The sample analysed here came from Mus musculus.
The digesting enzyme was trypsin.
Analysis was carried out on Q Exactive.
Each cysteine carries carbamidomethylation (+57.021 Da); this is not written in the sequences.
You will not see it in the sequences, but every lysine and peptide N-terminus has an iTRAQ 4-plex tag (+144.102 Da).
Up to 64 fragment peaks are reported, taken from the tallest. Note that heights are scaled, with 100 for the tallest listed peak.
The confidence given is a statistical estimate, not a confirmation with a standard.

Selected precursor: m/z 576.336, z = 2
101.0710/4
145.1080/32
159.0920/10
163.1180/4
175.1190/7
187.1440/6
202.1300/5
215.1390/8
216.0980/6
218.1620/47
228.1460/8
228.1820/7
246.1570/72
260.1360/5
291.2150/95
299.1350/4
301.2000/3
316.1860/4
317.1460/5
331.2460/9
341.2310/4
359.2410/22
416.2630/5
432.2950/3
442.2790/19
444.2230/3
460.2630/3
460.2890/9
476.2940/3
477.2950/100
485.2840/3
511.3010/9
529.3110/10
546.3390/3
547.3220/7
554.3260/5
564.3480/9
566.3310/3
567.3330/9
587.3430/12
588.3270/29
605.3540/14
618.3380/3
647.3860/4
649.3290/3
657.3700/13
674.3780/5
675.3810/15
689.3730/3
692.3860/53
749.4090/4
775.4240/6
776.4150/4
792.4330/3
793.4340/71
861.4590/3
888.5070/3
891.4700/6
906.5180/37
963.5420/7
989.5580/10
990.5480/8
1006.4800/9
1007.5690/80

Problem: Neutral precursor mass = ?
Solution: Result 1150.657 Da; calc: (m/z − 1.00728) × 2.

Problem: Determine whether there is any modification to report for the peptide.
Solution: No reportable modification.

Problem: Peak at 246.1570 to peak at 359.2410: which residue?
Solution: Measured gap 113.0840 versus residue mass 113.0841: a match to leucine or isoleucine (L/I).

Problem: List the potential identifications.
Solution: TITSQWK (confidence 95%) or TLTSQWK (confidence 5%)
These differ only by I and L, which have the same mass.

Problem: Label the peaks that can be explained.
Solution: imm. Q (101.0710); tag ion (145.1080); imm. W (159.0920); internal IT-CO (187.1440); internal IT (215.1390); internal SQ (216.0980); a1 (218.1620); b1 (246.1570); y1 (291.2150); internal TSQ-H2O (299.1350); internal TSQ (317.1460); a2 (331.2460); b2-H2O (341.2310); b2 (359.2410); a3 (432.2950); b3-H2O (442.2790); b3 (460.2890); y2 (477.2950); b4-H2O (529.3110); b4 (547.3220); precursor-H2O++ (567.3330); y3-H2O (587.3430); y3-NH3 (588.3270); y3 (605.3540); a5 (647.3860); b5-H2O (657.3700); y4-H2O (674.3780); b5 (675.3810); y4 (692.3860); y5-H2O (775.4240); y5 (793.4340); b6 (861.4590); y6-H2O (888.5070); y6 (906.5180)

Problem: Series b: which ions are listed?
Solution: b1, b2, b3, b4, b5 and b6.